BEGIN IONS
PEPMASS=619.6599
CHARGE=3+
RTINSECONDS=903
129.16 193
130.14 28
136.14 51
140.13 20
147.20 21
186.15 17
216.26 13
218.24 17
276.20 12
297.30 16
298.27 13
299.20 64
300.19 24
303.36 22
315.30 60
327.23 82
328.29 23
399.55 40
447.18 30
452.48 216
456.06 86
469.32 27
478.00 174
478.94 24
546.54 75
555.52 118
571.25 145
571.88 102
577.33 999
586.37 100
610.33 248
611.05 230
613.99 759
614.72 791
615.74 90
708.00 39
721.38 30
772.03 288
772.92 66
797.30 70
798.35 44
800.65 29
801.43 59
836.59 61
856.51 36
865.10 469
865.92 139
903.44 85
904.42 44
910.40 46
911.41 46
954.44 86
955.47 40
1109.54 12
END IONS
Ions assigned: 147.20 y1 +K, 954.44 y9, 478.00 y9++, 836.59 y16++, 865.10 y17++ +G, 577.33 y17+++, 186.15 b2 +KG, 903.44 b9, 452.48 b9++, 129.16 y1-H2O, 610.33 b6-H2O, 571.25 b17+++ or y17-H2O+++, 904.42 b9 13C, 955.47 y9 13C
Proposed peptide: KGSLKNGSMGSPVNQQPK
Conf.: very likely, 90%
Modifications: none | Elemental formula: C77H133N25O26S | Mass error: +0.2 ppm | Bonds covered: 4 of 17 | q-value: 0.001 | Observed mass: 1855.958 Da

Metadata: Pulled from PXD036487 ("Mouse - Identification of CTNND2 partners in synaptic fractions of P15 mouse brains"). The sample was sourced from Mus musculus. Experimental condition: strain: Swiss; material: brain synaptic membrane fraction; time: postnatal day 15. Protein digestion was performed with trypsin. Measured on Orbitrap Fusion (HCD). Expect fragment mass errors of up to 0.5 m/z.